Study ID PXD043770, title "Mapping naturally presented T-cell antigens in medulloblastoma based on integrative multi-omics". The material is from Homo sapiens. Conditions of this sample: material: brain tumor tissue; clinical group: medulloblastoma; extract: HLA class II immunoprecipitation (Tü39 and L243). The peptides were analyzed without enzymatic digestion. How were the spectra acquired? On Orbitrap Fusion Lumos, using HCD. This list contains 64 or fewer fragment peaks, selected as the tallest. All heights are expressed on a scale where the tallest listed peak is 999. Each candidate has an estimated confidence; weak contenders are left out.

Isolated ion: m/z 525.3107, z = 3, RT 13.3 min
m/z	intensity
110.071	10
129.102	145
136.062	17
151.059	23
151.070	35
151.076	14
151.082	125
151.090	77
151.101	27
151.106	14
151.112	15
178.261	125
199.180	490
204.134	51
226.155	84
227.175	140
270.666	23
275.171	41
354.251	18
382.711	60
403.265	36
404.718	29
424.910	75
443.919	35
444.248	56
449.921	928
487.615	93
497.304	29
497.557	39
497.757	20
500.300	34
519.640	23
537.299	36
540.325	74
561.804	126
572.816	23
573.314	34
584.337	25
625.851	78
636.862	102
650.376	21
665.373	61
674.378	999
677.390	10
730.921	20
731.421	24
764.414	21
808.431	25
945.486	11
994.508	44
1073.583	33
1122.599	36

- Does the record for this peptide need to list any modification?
  Nope.

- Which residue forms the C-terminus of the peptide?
  Glycine, G.

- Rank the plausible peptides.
  #1 LLPKKTESHHKAKG (confident, 99%)

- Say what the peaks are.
  y(2) +KG: 204.13
y(3) +A: 275.17
y(4) +K: 403.27
y(5) +H: 540.33
y(5)^2+: 270.67
y(7) +SH: 764.41
y(7)^2+: 382.71
y(9) +TE: 994.51
y(9)^2+: 497.76
y(10) +K: 1122.60
y(10)^2+: 561.80
y(11)^2+ +K: 625.85
y(12)^2+ +P: 674.38
y(12)^3+: 449.92
y(13)^2+ +L: 730.92
y(13)^3+: 487.62
b(2) +LL: 227.18
b(11)^2+: 650.38
y(12)-H2O^2+: 665.37
a(2): 199.18
internal PK: 226.16
internal PKK: 354.25
internal PKKTE: 584.34
imm. H: 110.07
y(13)^2+ isotope: 731.42